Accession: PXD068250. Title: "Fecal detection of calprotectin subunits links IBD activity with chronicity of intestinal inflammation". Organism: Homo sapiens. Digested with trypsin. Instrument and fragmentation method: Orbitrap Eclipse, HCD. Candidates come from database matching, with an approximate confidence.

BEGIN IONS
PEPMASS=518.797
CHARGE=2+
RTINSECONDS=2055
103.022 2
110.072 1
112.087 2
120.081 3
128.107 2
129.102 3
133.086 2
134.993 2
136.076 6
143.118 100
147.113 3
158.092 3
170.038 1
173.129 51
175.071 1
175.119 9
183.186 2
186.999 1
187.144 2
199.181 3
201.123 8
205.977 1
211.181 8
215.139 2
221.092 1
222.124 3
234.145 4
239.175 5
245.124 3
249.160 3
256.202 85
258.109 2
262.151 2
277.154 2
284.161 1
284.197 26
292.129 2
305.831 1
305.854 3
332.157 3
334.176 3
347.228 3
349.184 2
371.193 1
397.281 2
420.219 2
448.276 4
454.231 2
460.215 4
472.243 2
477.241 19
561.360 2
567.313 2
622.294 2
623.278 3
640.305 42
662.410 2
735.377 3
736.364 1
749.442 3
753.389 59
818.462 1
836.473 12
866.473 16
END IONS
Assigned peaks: 175.12 is y1 +R, 262.15 is y2 +S, 349.18 is y3 +S, 420.22 is y4 +A, 477.24 is y5 +G, 640.31 is y6 +Y, 753.39 is y7 +I, 866.47 is y8 +L, 284.20 is b2 +[Carbamidomethyl]-LL, 397.28 is b3 +I, 158.09 is y1-NH3, 245.12 is y2-NH3, 332.16 is y3-NH3, 460.22 is y5-NH3, 622.29 is y6-H2O, 623.28 is y6-NH3, 735.38 is y7-H2O, 736.36 is y7-NH3, 143.12 is a1, 256.20 is a2, 175.07 is int. SS, 221.09 is int. YG, 249.16 is int. IY-CO, 277.15 is int. IY, 292.13 is int. YGA, 334.18 is int. IYG, 112.09 is imm. R-NH3, 136.08 is imm. Y
Candidates, best first:
1. [Carbamidomethyl]-LLIYGASSR (0.85)
Modified residues: carbamidomethylation on the N-terminus
Chemical formula: C46H77N13O14
Monoisotopic mass: 1035.5713 Da
Share of listed intensity explained: 73%
Backbone bonds with an ion: 8 of 8
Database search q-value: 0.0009
Protein: Immunoglobulin kappa variable 3-20 (IGKV3-20, P01619)
Position in protein: 67-75
Order not fixed by the main ion series: none